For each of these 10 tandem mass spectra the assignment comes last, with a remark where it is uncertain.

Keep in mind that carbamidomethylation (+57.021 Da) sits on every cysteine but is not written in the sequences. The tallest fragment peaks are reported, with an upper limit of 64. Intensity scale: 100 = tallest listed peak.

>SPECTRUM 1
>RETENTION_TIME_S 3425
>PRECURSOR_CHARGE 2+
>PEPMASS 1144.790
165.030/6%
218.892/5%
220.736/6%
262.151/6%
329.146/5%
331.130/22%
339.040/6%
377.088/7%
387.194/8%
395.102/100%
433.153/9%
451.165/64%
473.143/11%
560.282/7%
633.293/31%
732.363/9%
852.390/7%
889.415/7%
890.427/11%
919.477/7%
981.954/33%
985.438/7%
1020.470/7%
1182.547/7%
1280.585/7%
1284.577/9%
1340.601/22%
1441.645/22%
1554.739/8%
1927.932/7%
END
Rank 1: unidentified

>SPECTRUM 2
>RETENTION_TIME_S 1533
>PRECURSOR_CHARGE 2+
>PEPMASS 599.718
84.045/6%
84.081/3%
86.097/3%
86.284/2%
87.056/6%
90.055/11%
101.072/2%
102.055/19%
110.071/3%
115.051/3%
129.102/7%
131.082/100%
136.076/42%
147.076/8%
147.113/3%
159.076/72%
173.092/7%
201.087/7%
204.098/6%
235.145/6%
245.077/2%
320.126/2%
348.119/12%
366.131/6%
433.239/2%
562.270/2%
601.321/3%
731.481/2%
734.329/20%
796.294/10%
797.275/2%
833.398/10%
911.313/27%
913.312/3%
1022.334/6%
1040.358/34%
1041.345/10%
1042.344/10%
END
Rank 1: unassigned

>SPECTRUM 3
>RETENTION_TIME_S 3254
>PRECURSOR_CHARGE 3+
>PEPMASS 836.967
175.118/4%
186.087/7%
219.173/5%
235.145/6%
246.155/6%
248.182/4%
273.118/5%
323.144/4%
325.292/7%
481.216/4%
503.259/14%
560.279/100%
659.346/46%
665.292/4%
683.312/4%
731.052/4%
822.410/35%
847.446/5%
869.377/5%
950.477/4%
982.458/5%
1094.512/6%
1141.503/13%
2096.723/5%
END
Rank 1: no peptide assigned

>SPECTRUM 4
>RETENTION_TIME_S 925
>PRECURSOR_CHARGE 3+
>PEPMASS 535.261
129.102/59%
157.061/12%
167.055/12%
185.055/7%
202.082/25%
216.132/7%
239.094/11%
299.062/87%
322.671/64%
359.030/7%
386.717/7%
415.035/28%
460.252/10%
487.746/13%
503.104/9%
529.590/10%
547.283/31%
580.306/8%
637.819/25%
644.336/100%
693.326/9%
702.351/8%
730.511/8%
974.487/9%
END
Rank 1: no reliable match

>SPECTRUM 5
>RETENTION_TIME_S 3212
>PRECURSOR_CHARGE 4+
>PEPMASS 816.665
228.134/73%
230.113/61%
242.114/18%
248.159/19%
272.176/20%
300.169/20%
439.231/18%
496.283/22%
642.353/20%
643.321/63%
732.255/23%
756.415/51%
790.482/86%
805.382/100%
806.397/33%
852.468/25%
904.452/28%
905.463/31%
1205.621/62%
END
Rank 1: unassigned

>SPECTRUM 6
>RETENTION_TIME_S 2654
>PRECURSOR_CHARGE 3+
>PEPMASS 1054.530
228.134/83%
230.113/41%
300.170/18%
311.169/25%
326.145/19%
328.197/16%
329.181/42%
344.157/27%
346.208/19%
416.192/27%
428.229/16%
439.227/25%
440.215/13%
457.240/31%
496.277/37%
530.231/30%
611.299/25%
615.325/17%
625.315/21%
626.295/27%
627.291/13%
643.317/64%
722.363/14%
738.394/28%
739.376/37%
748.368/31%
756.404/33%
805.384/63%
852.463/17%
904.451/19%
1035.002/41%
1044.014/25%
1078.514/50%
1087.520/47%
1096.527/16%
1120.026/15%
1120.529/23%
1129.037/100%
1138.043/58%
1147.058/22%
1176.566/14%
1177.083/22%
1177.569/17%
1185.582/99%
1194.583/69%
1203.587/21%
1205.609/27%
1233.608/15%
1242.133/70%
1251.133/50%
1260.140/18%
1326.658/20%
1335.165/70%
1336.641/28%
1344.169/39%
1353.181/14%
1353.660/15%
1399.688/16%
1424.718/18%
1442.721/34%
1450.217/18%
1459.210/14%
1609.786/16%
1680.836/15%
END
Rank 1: none found

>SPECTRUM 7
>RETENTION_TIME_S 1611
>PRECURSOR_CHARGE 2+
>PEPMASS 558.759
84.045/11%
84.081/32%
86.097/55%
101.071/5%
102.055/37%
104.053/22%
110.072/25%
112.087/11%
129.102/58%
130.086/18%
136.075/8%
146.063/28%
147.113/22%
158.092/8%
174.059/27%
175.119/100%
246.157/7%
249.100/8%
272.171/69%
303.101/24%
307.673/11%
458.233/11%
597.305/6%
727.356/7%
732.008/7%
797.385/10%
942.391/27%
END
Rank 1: unassigned

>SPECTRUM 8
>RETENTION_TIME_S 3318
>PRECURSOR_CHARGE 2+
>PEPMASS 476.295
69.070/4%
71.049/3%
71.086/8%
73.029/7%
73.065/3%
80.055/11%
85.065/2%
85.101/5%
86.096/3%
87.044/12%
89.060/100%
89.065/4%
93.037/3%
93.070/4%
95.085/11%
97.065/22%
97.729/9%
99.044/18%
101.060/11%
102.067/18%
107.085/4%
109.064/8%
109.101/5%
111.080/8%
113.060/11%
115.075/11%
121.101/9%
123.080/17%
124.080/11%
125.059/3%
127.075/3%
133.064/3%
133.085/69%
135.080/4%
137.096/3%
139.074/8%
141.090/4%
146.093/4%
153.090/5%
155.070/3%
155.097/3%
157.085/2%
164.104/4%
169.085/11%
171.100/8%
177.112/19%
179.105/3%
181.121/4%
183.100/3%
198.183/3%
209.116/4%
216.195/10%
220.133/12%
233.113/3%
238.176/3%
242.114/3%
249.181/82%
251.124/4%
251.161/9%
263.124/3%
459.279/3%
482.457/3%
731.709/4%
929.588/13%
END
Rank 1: unidentified

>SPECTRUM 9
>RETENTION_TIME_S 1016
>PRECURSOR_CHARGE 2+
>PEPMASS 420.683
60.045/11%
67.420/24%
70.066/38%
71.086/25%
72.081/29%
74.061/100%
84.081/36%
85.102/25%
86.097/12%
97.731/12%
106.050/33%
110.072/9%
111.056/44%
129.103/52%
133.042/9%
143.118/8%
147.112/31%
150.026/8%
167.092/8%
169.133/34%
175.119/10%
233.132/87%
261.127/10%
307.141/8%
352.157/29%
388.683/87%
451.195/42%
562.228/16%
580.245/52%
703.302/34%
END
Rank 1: unidentified

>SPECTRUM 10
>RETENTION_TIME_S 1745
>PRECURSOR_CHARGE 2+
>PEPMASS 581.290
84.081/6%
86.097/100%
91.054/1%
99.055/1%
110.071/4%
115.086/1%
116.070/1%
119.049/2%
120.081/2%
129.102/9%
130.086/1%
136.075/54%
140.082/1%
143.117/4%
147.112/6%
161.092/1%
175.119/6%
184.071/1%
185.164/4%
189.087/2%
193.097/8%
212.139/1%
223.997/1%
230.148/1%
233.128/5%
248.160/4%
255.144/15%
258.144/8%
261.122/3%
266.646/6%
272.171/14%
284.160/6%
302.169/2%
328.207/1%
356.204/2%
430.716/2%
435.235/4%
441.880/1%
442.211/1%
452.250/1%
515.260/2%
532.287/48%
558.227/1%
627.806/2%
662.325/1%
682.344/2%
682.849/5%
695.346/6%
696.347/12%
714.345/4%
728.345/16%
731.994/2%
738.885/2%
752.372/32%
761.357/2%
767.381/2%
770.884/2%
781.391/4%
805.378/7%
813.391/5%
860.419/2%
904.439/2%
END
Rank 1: none found

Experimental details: The material is from Homo sapiens. Conditions of this sample: strain: M9-ENL1; material: cell lysate; extract: neutravidin pull-down with biotinylated micheliolide probe. Proteins were cut into peptides with trypsin. Instrument: Q Exactive Plus (fragmentation by HCD).